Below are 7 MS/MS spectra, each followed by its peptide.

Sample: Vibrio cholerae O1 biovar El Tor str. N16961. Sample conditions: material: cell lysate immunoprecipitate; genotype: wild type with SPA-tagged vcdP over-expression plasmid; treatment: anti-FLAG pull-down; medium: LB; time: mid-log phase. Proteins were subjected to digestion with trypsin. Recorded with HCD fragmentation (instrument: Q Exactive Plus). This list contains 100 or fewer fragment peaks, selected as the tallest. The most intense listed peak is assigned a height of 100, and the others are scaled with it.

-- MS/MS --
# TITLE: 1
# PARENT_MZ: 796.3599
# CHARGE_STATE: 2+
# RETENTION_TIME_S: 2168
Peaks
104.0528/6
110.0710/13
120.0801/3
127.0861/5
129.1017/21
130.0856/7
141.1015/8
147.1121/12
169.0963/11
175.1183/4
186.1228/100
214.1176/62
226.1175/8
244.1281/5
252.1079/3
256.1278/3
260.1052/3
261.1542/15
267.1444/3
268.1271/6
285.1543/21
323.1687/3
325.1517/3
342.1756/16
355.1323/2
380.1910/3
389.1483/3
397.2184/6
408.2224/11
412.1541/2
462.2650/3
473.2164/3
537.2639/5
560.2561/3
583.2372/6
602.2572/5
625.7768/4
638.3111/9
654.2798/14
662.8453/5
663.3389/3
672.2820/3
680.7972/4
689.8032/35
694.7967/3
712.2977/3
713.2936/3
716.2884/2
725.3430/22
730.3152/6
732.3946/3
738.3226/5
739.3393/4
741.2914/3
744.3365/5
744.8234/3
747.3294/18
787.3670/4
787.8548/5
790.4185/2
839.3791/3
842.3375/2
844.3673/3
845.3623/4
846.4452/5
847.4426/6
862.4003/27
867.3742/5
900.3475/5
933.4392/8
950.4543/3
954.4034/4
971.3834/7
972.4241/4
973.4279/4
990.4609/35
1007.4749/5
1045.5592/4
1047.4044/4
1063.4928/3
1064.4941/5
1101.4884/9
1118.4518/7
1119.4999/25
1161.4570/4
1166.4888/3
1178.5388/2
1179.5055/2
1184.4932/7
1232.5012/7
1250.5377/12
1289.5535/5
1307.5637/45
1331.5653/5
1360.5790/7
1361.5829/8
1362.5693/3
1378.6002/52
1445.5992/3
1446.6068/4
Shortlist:
- NVAGMEGAHSTEFNK: 99%
What each peak is:
mz,ion
104.0528,imm. M
110.0710,imm. H
120.0801,imm. F
129.1017,y1-H2O
130.0856,y1-NH3
147.1121,y1
186.1228,a2
214.1176,b2
244.1281,y2-NH3
260.1052,int(AGM)
261.1542,y2
267.1444,b3-H2O
268.1271,b3-NH3
285.1543,b3
325.1517,b4-NH3
342.1756,b4
389.1483,int(AGME)
408.2224,y3
473.2164,b5
537.2639,y4
560.2561,y10++
602.2572,b6
625.7768,y11++
638.3111,y5
654.2798,y12++
680.7972,y13-H2O++
689.8032,y13++
712.2977,b8-H2O
713.2936,b8-NH3
725.3430,y6
730.3152,b8
739.3393,y14++
839.3791,a9
862.4003,y7
867.3742,b9
933.4392,y8
954.4034,b10
973.4279,y9-NH3
990.4609,y9
1101.4884,y10-H2O
1119.4999,y10
1166.4888,b12-H2O
1184.4932,b12
1250.5377,y11
1289.5535,y12-H2O
1307.5637,y12
1331.5653,b13
1360.5790,y13-H2O
1361.5829,y13-NH3
1378.6002,y13
1445.5992,b14
1446.6068,b14 13C

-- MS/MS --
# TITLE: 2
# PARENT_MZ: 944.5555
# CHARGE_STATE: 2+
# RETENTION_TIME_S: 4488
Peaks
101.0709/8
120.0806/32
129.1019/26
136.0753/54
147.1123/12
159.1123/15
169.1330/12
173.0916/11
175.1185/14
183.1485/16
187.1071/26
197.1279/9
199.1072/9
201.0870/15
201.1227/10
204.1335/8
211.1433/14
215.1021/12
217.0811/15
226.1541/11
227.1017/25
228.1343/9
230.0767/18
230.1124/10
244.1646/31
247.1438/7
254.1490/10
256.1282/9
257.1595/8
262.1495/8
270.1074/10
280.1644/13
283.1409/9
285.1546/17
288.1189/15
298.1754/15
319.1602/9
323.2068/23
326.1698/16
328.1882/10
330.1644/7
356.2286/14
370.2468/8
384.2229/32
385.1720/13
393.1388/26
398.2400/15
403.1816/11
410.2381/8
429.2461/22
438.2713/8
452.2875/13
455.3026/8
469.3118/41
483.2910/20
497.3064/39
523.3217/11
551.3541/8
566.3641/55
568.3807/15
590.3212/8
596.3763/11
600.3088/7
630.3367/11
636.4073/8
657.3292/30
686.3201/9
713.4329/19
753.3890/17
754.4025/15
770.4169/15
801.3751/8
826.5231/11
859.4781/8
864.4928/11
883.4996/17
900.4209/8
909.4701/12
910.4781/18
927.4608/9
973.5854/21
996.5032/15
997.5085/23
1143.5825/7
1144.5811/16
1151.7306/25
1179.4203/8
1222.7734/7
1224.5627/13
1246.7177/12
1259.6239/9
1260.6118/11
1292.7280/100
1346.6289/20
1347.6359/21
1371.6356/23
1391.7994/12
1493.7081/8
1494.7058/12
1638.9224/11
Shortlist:
- VLGGGIVPGAAILIGGNPGAGK: 90%
What each peak is:
mz,ion
129.1019,y1-H2O
147.1123,y1
187.1071,y2-NH3
204.1335,y2
228.1343,int(LGG)
254.1490,int(VPG)
257.1595,y3-H2O
283.1409,int(PGAG)
285.1546,int(LGGG)
356.2286,a5
384.2229,b5
410.2381,int(PGAAI)
429.2461,y5
469.3118,a6
497.3064,b6
523.3217,int(PGAAIL)
568.3807,a7
596.3763,b7
600.3088,y7
657.3292,y8
753.3890,y9-NH3
770.4169,y9
883.4996,y10
1292.7280,y15
1391.7994,y16

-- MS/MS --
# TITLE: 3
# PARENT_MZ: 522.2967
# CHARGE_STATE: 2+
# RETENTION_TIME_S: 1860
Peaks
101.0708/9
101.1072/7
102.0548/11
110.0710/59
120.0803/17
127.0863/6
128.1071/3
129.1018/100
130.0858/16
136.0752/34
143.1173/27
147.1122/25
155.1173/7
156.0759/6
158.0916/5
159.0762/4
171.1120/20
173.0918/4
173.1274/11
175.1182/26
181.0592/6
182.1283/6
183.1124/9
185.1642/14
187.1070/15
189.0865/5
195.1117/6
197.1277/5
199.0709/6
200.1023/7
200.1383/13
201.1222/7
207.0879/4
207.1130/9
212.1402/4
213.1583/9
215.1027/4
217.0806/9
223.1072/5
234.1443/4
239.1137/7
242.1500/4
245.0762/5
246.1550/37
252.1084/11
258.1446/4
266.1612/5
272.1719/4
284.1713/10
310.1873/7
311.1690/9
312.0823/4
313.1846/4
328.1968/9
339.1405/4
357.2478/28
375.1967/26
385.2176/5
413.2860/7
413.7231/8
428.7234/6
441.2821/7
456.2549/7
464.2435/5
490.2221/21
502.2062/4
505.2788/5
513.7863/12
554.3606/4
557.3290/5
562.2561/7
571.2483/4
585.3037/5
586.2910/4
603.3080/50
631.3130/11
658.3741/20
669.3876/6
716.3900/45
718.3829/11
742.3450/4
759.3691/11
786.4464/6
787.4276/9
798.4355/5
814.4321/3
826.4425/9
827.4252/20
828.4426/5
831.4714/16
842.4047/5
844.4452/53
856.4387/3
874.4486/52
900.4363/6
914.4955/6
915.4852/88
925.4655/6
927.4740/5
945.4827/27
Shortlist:
- KAQIIDEAR: 99%
What each peak is:
mz,ion
101.0708,imm. Q
101.1072,a1
102.0548,imm. E
158.0916,y1-NH3
175.1182,y1
182.1283,b2-H2O
183.1124,b2-NH3
200.1383,b2
212.1402,b4-H2O++
246.1550,y2
310.1873,b3-H2O
311.1690,b3-NH3
313.1846,int(AQI)
328.1968,b3
375.1967,y3
413.2860,a4
413.7231,y7-H2O++
441.2821,b4
490.2221,y4
513.7863,parent-NH3++
554.3606,b5
585.3037,y5-H2O
603.3080,y5
669.3876,b6
716.3900,y6
798.4355,b7
826.4425,y7-H2O
827.4252,y7-NH3
844.4452,y7
915.4852,y8

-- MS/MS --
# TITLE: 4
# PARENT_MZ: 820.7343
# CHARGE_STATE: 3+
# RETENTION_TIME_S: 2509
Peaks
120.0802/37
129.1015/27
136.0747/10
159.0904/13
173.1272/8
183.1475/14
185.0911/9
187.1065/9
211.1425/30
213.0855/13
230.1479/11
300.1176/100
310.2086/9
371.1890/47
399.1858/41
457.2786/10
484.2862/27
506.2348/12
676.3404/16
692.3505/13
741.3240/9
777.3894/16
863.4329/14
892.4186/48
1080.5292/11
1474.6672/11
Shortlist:
- SPDVPIVFM(+15.99)TAHGSIDTAVEAMR: 90%
What each peak is:
mz,ion
120.0802,imm. F
183.1475,int(PI-CO)
185.0911,b2
211.1425,int(PI)
213.0855,int(PD)
300.1176,b3
310.2086,int(VPI)
371.1890,a4
399.1858,b4
457.2786,int(PIVF)
506.2348,y4
676.3404,y6
777.3894,y7
892.4186,y8

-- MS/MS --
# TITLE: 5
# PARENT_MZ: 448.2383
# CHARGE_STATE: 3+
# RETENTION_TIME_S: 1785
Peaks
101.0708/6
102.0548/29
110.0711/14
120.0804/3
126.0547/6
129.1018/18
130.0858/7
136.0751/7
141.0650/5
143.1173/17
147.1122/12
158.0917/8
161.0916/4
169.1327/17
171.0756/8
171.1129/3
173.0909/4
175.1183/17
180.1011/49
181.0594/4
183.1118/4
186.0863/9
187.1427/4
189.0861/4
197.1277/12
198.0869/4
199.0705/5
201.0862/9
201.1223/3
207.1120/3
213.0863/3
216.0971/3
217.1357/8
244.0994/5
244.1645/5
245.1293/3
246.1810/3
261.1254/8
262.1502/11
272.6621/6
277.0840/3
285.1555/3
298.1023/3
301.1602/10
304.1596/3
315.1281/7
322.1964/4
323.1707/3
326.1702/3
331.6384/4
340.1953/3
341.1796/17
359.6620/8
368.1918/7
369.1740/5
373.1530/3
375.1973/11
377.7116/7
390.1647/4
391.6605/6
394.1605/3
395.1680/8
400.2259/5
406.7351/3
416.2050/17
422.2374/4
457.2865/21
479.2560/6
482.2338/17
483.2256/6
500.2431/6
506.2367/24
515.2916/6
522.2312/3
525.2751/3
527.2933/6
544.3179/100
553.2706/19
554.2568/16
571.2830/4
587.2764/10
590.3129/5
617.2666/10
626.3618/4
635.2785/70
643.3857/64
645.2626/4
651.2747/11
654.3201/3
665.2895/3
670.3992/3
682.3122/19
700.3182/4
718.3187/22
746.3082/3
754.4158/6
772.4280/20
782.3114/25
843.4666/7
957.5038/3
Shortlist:
- QSGINAEVSGRPK: 99%
What each peak is:
mz,ion
101.0708,a1
102.0548,imm. E
129.1018,y1-H2O
130.0858,y1-NH3
147.1122,y1
198.0869,b2-H2O
199.0705,b2-NH3
216.0971,b2
244.1645,y2
272.6621,y5++
285.1555,int(GIN)
301.1602,int(SGR)
315.1281,int(NAE)
322.1964,y6++
368.1918,b4-H2O
369.1740,b4-NH3
377.7116,y7-H2O++
400.2259,int(VSGR)
422.2374,y8++
457.2865,y4
479.2560,y9++
482.2338,b5-H2O
500.2431,b5
527.2933,y5-NH3
544.3179,y5
553.2706,b6-H2O
554.2568,b6-NH3
571.2830,b6
626.3618,y6-NH3
643.3857,y6
682.3122,b7-H2O
700.3182,b7
754.4158,y7-H2O
772.4280,y7
843.4666,y8
957.5038,y9

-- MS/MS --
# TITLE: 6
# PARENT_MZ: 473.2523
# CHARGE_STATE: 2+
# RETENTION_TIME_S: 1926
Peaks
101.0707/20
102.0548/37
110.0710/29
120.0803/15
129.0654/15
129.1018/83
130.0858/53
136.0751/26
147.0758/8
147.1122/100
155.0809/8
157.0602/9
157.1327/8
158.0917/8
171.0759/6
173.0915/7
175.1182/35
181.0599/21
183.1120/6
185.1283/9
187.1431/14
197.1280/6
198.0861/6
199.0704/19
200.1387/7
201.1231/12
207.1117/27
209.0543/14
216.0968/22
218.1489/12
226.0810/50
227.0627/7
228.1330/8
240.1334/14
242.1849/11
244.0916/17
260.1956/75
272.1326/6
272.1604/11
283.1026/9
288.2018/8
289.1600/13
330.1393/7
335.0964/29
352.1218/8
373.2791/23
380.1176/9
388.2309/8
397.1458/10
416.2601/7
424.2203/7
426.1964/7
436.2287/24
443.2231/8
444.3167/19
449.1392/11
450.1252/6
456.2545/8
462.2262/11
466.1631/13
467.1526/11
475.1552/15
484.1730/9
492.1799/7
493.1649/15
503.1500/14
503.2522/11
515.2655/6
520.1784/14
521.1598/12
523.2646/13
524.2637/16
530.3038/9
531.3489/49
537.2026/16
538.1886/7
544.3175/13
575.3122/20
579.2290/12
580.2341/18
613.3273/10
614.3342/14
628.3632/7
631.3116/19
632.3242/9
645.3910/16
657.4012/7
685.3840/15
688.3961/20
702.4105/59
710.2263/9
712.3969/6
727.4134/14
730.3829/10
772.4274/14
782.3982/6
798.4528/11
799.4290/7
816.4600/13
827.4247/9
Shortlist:
- ENGNSAILK: 99%
What each peak is:
mz,ion
102.0548,a1
129.1018,y1-H2O
130.0858,y1-NH3
147.1122,y1
216.0968,a2
226.0810,b2-H2O
227.0627,b2-NH3
242.1849,y2-H2O
244.0916,b2
260.1956,y2
272.1604,int(SAI)
283.1026,b3-H2O
330.1393,int(GNSA)
373.2791,y3
397.1458,b4-H2O
444.3167,y4
484.1730,b5-H2O
531.3489,y5
628.3632,y6-NH3
645.3910,y6
685.3840,y7-NH3
702.4105,y7
799.4290,y8-NH3
816.4600,y8

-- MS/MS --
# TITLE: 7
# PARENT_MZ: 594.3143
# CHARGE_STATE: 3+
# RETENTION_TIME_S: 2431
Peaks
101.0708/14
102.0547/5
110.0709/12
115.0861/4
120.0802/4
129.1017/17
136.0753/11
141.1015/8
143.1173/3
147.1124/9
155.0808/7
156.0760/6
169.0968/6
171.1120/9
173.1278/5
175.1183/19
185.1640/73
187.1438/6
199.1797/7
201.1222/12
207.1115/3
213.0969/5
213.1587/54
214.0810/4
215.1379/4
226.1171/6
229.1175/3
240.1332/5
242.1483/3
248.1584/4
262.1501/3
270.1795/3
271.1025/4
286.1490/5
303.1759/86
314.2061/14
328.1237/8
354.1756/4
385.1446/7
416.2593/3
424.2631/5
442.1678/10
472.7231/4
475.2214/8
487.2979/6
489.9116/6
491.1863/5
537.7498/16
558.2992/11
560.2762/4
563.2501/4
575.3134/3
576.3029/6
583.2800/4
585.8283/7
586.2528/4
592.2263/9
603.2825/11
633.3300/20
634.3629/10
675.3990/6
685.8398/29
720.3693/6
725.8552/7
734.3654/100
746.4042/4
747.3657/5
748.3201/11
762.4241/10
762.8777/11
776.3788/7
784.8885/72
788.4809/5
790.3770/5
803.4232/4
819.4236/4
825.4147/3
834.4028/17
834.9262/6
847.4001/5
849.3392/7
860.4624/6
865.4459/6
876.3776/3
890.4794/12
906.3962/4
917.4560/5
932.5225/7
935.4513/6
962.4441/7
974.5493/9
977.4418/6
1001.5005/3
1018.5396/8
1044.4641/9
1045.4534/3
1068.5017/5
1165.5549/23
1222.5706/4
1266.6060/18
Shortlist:
- LVTPGIRPAGSEQGDQR: 99%
What each peak is:
mz,ion
101.0708,imm. Q
102.0547,imm. E
141.1015,int(PA-CO)
143.1173,int(GI-CO)
155.0808,int(PG)
169.0968,int(PA)
171.1120,int(GI)
173.1278,int(VT-CO)
175.1183,y1
185.1640,a2
201.1222,int(VT)
213.1587,b2
226.1171,int(PAG)
286.1490,y2-NH3
303.1759,y2
314.2061,b3
424.2631,int(PGIR)
475.2214,y4
489.9116,y14+++
586.2528,y5-NH3
603.2825,y5
685.8398,y13++
725.8552,y14-NH3++
734.3654,y14++
776.3788,y15-NH3++
784.8885,y15++
825.4147,y16-H2O++
876.3776,y8
1044.4641,y10